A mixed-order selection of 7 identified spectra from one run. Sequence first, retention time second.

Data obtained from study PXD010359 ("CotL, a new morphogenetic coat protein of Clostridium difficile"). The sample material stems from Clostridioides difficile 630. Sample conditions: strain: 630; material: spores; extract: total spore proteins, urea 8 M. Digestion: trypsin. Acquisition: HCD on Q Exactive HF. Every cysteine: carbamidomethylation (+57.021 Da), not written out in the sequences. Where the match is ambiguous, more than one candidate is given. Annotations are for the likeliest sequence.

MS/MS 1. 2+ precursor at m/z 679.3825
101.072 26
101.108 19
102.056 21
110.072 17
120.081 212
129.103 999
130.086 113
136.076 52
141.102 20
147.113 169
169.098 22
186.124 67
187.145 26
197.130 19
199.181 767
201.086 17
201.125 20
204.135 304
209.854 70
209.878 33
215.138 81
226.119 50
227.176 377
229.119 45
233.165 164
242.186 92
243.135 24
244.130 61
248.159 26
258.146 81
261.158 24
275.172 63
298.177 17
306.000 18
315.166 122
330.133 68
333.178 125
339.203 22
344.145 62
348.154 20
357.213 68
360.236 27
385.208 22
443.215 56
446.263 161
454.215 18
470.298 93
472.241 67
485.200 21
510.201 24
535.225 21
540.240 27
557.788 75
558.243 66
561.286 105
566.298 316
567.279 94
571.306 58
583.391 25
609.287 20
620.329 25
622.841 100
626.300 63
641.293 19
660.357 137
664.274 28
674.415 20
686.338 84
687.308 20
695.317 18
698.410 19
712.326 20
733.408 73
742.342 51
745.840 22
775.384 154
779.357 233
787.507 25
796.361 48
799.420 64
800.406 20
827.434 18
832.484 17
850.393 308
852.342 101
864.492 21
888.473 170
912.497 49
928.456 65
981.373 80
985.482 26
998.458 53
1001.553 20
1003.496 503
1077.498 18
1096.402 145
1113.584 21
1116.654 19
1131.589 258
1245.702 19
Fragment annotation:
m/z 147.113: y1 +K
m/z 204.135: y2 +G
m/z 333.178: y3 +E
m/z 446.263: y4 +I
m/z 561.286: y5 +D
m/z 660.357: y6 +V
m/z 775.384: y7 +D
m/z 888.473: y8 +L
m/z 1003.496: y9 +D
m/z 1131.589: y10 +K
m/z 566.298: y10 2+
m/z 622.841: y11 2+ +L
m/z 227.176: b2 +IL
m/z 470.298: b4 +KD
m/z 698.410: b6 +LD
m/z 129.103: y1-H2O
m/z 130.086: y1-NH3
m/z 186.124: y2-H2O
m/z 315.166: y3-H2O
m/z 985.482: y9-H2O
m/z 1113.584: y10-H2O
m/z 557.788: y10-NH3 2+
m/z 199.181: a2
m/z 201.125: DL-CO internal
m/z 215.138: IE-CO internal
m/z 229.119: DL internal
m/z 242.186: LK internal
m/z 243.135: IE internal
m/z 244.130: KD internal
m/z 344.145: DLD internal
m/z 357.213: LKD internal
m/z 443.215: DLDV internal
m/z 472.241: KDLD internal
m/z 101.108: immonium K
m/z 102.056: immonium E
Assignment: ILKDLDVDIEGK
How sure: confident
Elution time: 54.8 minutes

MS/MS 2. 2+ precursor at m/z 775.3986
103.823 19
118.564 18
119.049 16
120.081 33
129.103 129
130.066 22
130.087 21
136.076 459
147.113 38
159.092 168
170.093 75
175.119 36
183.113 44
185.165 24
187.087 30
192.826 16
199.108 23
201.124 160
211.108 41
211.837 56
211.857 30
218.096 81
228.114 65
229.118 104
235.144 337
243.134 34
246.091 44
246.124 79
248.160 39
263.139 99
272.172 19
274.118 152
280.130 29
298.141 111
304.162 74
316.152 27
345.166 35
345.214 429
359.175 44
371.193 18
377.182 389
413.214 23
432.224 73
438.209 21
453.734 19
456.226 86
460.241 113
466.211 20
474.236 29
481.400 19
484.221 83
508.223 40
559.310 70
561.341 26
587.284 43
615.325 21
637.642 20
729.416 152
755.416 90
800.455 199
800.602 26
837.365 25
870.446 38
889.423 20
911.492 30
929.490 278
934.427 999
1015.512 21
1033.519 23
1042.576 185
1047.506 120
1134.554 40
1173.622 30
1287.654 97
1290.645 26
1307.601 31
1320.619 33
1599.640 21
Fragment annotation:
m/z 147.113: y1 +K
m/z 248.160: y2 +T
m/z 345.214: y3 +P
m/z 460.241: y4 +D
m/z 559.310: y5 +V
m/z 729.416: y7 +GI
m/z 800.455: y8 +A
m/z 929.490: y9 +E
m/z 1042.576: y10 +I
m/z 1173.622: y11 +M
m/z 1287.654: y12 +N
m/z 263.139: b2 +YV
m/z 377.182: b3 +N
m/z 508.223: b4 +M
m/z 129.103: y1-H2O
m/z 130.087: y1-NH3
m/z 911.492: y9-H2O
m/z 359.175: b3-H2O
m/z 235.144: a2
m/z 199.108: PT internal
m/z 218.096: NM-CO internal
m/z 243.134: IE internal
m/z 246.091: NM internal
m/z 371.193: IEAG internal
m/z 136.076: immonium Y
Assignment: YVNMIEAGIVDPTK
How sure: confident
Elution time: 72.7 minutes

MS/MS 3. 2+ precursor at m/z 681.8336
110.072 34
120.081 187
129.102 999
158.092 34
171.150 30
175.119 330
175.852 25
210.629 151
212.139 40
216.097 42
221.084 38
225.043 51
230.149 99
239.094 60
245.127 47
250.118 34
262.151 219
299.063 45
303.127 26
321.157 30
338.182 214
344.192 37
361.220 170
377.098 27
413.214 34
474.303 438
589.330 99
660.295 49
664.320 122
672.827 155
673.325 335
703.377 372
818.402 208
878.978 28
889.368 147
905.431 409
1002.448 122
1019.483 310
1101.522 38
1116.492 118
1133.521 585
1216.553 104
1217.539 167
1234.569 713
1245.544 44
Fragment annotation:
m/z 175.119: y1 +R
m/z 262.151: y2 +S
m/z 361.220: y3 +V
m/z 474.303: y4 +L
m/z 589.330: y5 +D
m/z 703.377: y6 +N
m/z 818.402: y7 +D
m/z 905.431: y8 +S
m/z 1019.483: y9 +N
m/z 1133.521: y10 +N
m/z 1234.569: y11 +T
m/z 230.149: b2 +KT
m/z 344.192: b3 +N
m/z 660.295: b6 +NSD
m/z 889.368: b8 +ND
m/z 1002.448: b9 +L
m/z 1101.522: b10 +V
m/z 158.092: y1-NH3
m/z 245.127: y2-NH3
m/z 1116.492: y10-NH3
m/z 1216.553: y11-H2O
m/z 1217.539: y11-NH3
m/z 212.139: b2-H2O
m/z 672.827: p-H2O 2+
m/z 673.325: p-NH3 2+
m/z 216.097: TN internal
Assignment: KTNNSDNDLVSR
How sure: confident
Elution time: 16.8 minutes

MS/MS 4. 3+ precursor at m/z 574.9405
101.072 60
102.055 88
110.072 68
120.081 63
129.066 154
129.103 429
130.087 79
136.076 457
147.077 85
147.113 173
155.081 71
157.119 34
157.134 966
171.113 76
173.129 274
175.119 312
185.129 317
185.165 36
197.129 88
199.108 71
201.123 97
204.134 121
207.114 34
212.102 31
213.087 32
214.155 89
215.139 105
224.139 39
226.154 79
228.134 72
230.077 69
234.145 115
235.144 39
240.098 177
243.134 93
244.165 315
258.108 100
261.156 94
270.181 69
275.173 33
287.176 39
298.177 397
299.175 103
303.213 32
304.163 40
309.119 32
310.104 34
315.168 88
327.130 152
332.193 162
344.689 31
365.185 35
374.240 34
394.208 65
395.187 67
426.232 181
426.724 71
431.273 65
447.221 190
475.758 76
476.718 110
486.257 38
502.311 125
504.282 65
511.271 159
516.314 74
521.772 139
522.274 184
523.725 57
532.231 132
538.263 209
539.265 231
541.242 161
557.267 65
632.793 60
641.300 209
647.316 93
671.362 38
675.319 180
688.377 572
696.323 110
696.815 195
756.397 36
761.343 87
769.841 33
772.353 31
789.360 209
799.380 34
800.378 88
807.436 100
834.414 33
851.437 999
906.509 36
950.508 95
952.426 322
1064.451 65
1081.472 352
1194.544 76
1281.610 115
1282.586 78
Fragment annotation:
m/z 175.119: y1 +R
m/z 304.163: y2 +E
m/z 538.263: y4 +SF
m/z 675.319: y5 +H
m/z 789.360: y6 +N
m/z 395.187: y6 2+
m/z 952.426: y7 +Y
m/z 476.718: y7 2+
m/z 1081.472: y8 +E
m/z 541.242: y8 2+
m/z 1194.544: y9 +I
m/z 1281.610: y10 +S
m/z 641.300: y10 2+
m/z 769.841: y12 2+ +EQ
m/z 185.129: b2 +AL
m/z 1064.451: y8-NH3
m/z 532.231: y8-H2O 2+
m/z 632.793: y10-NH3 2+
m/z 696.323: y11-H2O 2+
m/z 696.815: y11-NH3 2+
m/z 761.343: y12-NH3 2+
m/z 157.134: a2
m/z 101.072: immonium Q
m/z 102.055: immonium E
m/z 110.072: immonium H
m/z 120.081: immonium F
m/z 136.076: immonium Y
Assignment: ALEQSIEYNHSFER
How sure: confident
Elution time: 43.4 minutes

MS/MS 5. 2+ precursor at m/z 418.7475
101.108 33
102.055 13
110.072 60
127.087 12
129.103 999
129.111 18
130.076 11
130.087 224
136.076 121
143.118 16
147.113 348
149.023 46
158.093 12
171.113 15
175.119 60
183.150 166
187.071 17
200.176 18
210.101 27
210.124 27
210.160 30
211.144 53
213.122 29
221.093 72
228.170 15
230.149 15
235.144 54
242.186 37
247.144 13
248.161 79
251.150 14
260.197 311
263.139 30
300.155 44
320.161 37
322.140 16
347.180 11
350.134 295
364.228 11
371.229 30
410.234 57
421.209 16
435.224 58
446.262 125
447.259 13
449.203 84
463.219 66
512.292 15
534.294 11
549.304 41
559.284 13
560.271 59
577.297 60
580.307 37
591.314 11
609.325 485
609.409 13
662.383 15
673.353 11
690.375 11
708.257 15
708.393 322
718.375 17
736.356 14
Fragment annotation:
m/z 147.113: y1 +K
m/z 260.197: y2 +I
m/z 446.262: y4 +GE
m/z 609.325: y5 +Y
m/z 708.393: y6 +V
m/z 228.170: b2 +KV
m/z 577.297: b5 +YGE
m/z 129.103: y1-H2O
m/z 130.087: y1-NH3
m/z 242.186: y2-H2O
m/z 371.229: y3-H2O
m/z 591.314: y5-H2O
m/z 210.160: b2-H2O
m/z 211.144: b2-NH3
m/z 559.284: b5-H2O
m/z 560.271: b5-NH3
m/z 673.353: b6-NH3
m/z 101.108: a1
m/z 200.176: a2
m/z 549.304: a5
m/z 410.234: p-NH3 2+
m/z 187.071: GE internal
m/z 221.093: YG internal
m/z 235.144: VY-CO internal
m/z 263.139: VY internal
m/z 300.155: GEI internal
m/z 320.161: VYG internal
m/z 350.134: YGE internal
m/z 449.203: VYGE internal
m/z 463.219: YGEI internal
m/z 102.055: immonium E
m/z 136.076: immonium Y
Assignment: KVYGEIK
How sure: confident
Elution time: 17.3 minutes

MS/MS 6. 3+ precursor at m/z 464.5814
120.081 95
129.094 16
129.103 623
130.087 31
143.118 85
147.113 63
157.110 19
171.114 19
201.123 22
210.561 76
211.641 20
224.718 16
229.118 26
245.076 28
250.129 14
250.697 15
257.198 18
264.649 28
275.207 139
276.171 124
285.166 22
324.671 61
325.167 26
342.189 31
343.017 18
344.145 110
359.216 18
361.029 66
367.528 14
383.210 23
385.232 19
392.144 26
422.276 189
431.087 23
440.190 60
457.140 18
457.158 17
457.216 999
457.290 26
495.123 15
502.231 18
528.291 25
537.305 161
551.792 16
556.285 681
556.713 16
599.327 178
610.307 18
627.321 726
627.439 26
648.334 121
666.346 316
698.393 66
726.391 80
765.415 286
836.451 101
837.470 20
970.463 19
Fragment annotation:
m/z 147.113: y1 +K
m/z 275.207: y2 +K
m/z 422.276: y3 +F
m/z 211.641: y3 2+
m/z 537.305: y4 +D
m/z 666.346: y5 +E
m/z 765.415: y6 +V
m/z 383.210: y6 2+
m/z 836.451: y7 +A
m/z 285.166: b2 +RQ
m/z 342.189: b3 +G
m/z 457.216: b4 +D
m/z 556.285: b5 +V
m/z 627.321: b6 +A
m/z 726.391: b7 +V
m/z 970.463: b9 +ED
m/z 129.103: y1-H2O
m/z 130.087: y1-NH3
m/z 257.198: y2-H2O
m/z 648.334: y5-H2O
m/z 324.671: y5-H2O 2+
m/z 325.167: b3-NH3
m/z 440.190: b4-NH3
m/z 528.291: a5
m/z 599.327: a6
m/z 698.393: a7
m/z 143.118: VA-CO internal
m/z 171.114: VA internal
m/z 201.123: VE-CO internal
m/z 229.118: VE internal
m/z 245.076: ED internal
m/z 276.171: FK internal
m/z 344.145: VED internal
m/z 392.144: EDF internal
m/z 120.081: immonium F
Assignment: RQGDVAVEDFKK
How sure: confident
Elution time: 23.7 minutes

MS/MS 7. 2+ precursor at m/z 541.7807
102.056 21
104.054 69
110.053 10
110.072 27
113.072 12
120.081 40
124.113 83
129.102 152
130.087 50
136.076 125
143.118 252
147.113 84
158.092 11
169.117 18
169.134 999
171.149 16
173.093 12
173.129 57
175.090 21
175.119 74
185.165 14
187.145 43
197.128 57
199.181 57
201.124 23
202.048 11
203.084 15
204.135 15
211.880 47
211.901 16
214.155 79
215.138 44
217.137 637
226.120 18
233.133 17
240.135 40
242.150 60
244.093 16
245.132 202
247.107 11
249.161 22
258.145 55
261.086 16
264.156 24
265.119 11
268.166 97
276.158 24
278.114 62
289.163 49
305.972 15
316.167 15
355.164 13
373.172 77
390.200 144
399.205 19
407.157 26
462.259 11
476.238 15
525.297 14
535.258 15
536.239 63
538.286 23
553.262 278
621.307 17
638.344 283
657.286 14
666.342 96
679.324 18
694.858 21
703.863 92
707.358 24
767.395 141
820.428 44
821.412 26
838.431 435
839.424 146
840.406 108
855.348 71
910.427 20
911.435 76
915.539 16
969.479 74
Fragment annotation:
m/z 147.113: y1 +K
m/z 276.158: y2 +E
m/z 390.200: y3 +N
m/z 553.262: y4 +Y
m/z 666.342: y5 +I
m/z 767.395: y6 +T
m/z 838.431: y7 +A
m/z 969.479: y8 +M
m/z 245.132: b2 +LM
m/z 316.167: b3 +A
m/z 129.102: y1-H2O
m/z 130.087: y1-NH3
m/z 258.145: y2-H2O
m/z 373.172: y3-NH3
m/z 535.258: y4-H2O
m/z 536.239: y4-NH3
m/z 820.428: y7-H2O
m/z 821.412: y7-NH3
m/z 476.238: y8-H2O 2+
m/z 399.205: b4-H2O
m/z 217.137: a2
m/z 173.093: AT internal
m/z 175.090: MA-CO internal
m/z 187.145: TI-CO internal
m/z 197.128: TI-H2O internal
m/z 203.084: MA internal
m/z 215.138: TI internal
m/z 244.093: NE internal
m/z 278.114: YN internal
m/z 407.157: YNE internal
m/z 102.056: immonium E
m/z 104.054: immonium M
m/z 136.076: immonium Y
Assignment: LMATIYNEK
How sure: confident
Elution time: 42.5 minutes